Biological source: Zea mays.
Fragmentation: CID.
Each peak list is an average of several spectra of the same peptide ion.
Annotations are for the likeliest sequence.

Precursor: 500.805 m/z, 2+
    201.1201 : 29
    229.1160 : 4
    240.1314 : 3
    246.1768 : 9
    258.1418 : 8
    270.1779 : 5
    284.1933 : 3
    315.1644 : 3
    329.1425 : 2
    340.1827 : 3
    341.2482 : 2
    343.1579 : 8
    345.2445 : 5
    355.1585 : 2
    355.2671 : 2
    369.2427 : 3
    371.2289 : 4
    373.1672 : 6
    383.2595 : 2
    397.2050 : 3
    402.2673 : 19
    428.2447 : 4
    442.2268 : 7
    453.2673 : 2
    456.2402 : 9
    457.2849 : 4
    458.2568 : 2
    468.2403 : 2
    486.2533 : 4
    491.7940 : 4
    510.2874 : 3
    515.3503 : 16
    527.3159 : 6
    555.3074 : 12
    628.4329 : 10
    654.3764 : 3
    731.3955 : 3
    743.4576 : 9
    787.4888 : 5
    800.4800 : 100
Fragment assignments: 246.18 is y2+ +VK; 345.24 is y3+ +V; 402.27 is y4+ +G; 515.35 is y5+ +I; 628.43 is y6+ +I; 743.46 is y7+ +D; 800.48 is y8+ +G; 457.28 is y9++ +L; 201.12 is b2+ +SL; 258.14 is b3+ +G; 373.17 is b4+ +D; 486.25 is b5+ +I; 240.13 is b3-H2O+; 355.16 is b4-H2O+; 468.24 is b5-H2O+; 458.26 is a5+; 491.79 is precursor-H2O++; 229.12 is internal DI; 270.18 is internal IGV; 284.19 is internal IIG; 369.24 is internal IGVV; 383.26 is internal IIGV
Top candidate: SLGDIIGVVK, probability 99%
Modifications: none; Formula: C45H81N11O14; Intensity explained: 76%; Bond coverage: 8 of 9; Order taken from the database: V9-K10